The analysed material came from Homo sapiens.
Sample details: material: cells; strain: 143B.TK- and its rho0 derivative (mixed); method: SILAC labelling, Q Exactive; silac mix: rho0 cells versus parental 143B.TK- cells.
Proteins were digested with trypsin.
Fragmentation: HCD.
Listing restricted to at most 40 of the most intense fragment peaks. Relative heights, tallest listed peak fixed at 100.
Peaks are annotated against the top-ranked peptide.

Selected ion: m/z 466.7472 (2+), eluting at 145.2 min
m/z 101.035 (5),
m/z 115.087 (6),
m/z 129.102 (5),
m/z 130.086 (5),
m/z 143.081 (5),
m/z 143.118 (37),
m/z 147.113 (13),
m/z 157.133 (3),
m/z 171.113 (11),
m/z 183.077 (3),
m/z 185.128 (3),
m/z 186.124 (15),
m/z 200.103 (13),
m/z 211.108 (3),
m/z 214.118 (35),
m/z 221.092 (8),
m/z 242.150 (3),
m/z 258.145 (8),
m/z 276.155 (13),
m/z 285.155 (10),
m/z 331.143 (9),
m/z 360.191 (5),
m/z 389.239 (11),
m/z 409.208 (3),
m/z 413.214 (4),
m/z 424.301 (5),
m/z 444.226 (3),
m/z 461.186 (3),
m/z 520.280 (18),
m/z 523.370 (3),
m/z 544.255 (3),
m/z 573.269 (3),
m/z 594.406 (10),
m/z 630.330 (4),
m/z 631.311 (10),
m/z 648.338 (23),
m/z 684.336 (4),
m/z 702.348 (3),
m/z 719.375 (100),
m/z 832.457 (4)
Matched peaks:
m/z 147.11: y1
m/z 276.16: y2
m/z 389.24: y3
m/z 520.28: y4
m/z 648.34: y5
m/z 719.38: y6
m/z 360.19: y6++
m/z 832.46: y7
m/z 101.04: b1
m/z 214.12: b2
m/z 285.16: b3
m/z 413.21: b4
m/z 544.26: b5
m/z 129.10: y1-H2O
m/z 130.09: y1-NH3
m/z 258.15: y2-H2O
m/z 630.33: y5-H2O
m/z 631.31: y5-NH3
m/z 702.35: y6-NH3
m/z 186.12: a2
m/z 157.13: internal-IA-CO
m/z 185.13: internal-IA
m/z 200.10: internal-AQ
m/z 331.14: internal-AQM
m/z 444.23: internal-IAQM
Assignment: (carb)-GIAQMLEK (near certain)
Mods: carbamylation on the N-terminus
Theoretical neutral mass: 931.4797 Da
Precursor mass error: +0.2 ppm
Intensity explained: 75%
Bond coverage: 7 of 7
Protein: Casein kinase II subunit beta (CSNK2B, P67870)
Protein positions: 93-100
Species: Homo sapiens
Order not shown by the fragments: none